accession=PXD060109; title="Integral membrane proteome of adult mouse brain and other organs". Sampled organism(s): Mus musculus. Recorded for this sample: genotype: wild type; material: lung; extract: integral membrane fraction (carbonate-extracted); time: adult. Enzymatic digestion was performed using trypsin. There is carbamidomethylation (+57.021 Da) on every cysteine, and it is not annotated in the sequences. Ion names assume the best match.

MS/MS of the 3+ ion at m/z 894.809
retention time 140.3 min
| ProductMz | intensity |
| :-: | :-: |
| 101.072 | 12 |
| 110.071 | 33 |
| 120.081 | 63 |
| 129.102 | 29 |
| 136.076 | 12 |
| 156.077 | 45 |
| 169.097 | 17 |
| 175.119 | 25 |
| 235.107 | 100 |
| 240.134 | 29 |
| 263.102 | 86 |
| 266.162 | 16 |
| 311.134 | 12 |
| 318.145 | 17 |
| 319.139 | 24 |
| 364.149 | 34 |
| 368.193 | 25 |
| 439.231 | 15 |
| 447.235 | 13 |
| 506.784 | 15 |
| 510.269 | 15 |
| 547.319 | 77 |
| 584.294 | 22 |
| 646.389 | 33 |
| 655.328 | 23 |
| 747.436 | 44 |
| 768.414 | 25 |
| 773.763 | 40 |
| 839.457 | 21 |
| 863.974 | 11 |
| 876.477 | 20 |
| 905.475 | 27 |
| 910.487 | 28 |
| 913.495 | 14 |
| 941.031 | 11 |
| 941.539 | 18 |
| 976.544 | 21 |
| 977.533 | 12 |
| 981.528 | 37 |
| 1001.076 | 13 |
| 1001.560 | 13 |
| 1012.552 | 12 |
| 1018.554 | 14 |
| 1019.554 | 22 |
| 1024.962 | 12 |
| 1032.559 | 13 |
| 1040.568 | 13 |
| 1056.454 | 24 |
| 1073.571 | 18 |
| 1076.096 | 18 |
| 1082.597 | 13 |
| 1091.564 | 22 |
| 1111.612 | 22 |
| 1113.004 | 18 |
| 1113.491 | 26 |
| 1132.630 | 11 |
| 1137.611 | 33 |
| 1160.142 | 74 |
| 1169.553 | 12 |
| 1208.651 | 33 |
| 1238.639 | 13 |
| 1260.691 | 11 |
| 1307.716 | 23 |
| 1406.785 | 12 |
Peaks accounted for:
- a2, 235.107
- b2, 263.102
- y23^2, 1160.142
- immonium F, 120.081
- y1, 156.077
- y23^3, 773.763
- y9, 981.528
- b3, 364.149
- y12, 1208.651
- y11, 1137.611
- immonium H, 110.071
- PAA internal, 240.134
- y8, 910.487
- PAAQ internal, 368.193
- y6, 768.414
- y2, 319.139
- y5, 655.328
- y13, 1307.716
- y22^2, 1111.612
- y4, 584.294
- y19^2, 976.544
- y7, 839.457
- y18^2 13C, 941.539
- y21^2, 1076.096
- PA internal, 169.097
- HK internal, 266.162
- PAAQAA internal, 510.269
- PAAQA internal, 439.231
- y3, 447.235
- y20^2, 1040.568
- immonium Q, 101.072
- immonium Y, 136.076
- y14, 1406.785
- y18^2, 941.031
What it could be:
1. DFTPAAQAAFQKVVAGVAAALAHKYH - confident, 99%
Formula: C124H188N34O33 | Theoretical neutral mass: 2681.4078 Da | Explained intensity: 63% | Measured neutral mass: 2681.405 Da | Stretches of unproven order: D1-F2, A9-K12, G16-V17